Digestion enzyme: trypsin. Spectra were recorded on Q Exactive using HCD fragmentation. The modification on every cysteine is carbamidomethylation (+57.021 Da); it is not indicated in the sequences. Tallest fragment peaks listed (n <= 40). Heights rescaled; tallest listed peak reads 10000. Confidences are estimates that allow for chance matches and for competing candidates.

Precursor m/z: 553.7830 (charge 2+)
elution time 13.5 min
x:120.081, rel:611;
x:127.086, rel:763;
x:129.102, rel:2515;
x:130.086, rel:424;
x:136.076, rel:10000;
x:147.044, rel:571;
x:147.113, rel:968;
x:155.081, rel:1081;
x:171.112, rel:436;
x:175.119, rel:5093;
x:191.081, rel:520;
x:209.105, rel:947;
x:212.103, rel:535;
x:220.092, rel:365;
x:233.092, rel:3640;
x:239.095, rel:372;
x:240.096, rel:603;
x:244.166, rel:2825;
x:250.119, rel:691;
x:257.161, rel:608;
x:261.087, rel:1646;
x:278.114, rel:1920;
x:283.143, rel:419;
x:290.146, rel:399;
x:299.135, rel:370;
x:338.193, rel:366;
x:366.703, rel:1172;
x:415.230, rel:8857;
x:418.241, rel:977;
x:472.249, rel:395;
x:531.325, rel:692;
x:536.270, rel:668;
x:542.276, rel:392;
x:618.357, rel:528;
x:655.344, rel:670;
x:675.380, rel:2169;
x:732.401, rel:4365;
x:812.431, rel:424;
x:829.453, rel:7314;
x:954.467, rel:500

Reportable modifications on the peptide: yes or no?
No, nothing to report.

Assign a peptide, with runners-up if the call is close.
YNPGGSIKDR (secure)

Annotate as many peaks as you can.
PG-CO internal (127.086) | immonium Y (136.076) | PG internal (155.081) | y1 (175.119) | NP internal (212.103) | a2 (250.119) | b2-NH3 (261.087) | b2 (278.114) | y2 (290.146) | PGGS internal (299.135) | y6++ (338.193) | y7++ (366.703) | y8++ (415.230) | y3 (418.241) | y9++ (472.249) | y4 (531.325) | y5 (618.357) | y6 (675.380) | y7 (732.401) | y8-NH3 (812.431) | y8 (829.453)

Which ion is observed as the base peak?
Peak m/z 136.076 -> immonium Y: the immonium ion of tyrosine.

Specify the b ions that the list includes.
b2.

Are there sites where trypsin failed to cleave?
Missed sites: 1, after K8.